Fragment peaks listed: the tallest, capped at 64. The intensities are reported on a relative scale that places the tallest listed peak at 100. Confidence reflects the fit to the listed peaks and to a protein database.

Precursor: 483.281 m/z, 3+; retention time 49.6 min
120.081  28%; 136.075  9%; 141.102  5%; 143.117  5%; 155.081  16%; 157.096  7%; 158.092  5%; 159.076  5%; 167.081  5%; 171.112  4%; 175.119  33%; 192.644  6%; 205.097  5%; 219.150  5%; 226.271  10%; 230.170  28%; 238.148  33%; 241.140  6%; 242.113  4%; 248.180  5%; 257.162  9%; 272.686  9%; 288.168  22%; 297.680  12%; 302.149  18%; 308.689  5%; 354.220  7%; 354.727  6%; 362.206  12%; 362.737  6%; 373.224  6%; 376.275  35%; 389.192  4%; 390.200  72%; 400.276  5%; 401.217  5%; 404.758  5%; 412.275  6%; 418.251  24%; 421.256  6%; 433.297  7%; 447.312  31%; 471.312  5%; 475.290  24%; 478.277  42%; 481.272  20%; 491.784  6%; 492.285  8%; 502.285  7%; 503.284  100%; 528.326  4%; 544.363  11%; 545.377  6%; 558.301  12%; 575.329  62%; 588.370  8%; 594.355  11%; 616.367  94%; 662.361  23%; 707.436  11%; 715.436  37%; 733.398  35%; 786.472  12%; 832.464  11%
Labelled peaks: y1+ +R (175.12); y3+ +FV (421.26); y4+ +G (478.28); y5+ +P (575.33); y5++ (288.17); y6+ +S (662.36); y7+ +A (733.40); y8+ +V (832.46); b1+ +[TMT6plex]-C[Carbamidomethyl] (390.20); b2+ +I (503.28); b3+ +L (616.37); b4+ +V (715.44); b5+ +A (786.47); y1-NH3+ (158.09); y2-NH3+ (257.16); y5-NH3+ (558.30); a1+ (362.21); a2+ (475.29); a3+ (588.37); VA-CO internal (143.12); PG internal (155.08); AS internal (159.08); VA internal (171.11); GF internal (205.10); SPG internal (242.11); PGF internal (302.15); PGFV internal (401.22); imm(F) (120.08); cleaved tag (230.17)
Match: [TMT6plex]-C[Carbamidomethyl]ILVASPGFVR, 99%
Modifications: a TMT 6/10/11-plex tag on the N-terminus and carbamidomethylation on C1 | Intensity explained: 68% | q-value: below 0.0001 | Order taken from the database: F9-V10

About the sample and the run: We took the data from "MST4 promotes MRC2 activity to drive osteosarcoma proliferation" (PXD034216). The sample under study is from Homo sapiens. Conditions of this sample: strain: SaOS-2; material: osteosarcoma cells; tmt mix: MST4 overexpression and empty vector control, three replicates each. Proteolytic enzyme: trypsin. Data were collected with HCD fragmentation on Orbitrap Fusion.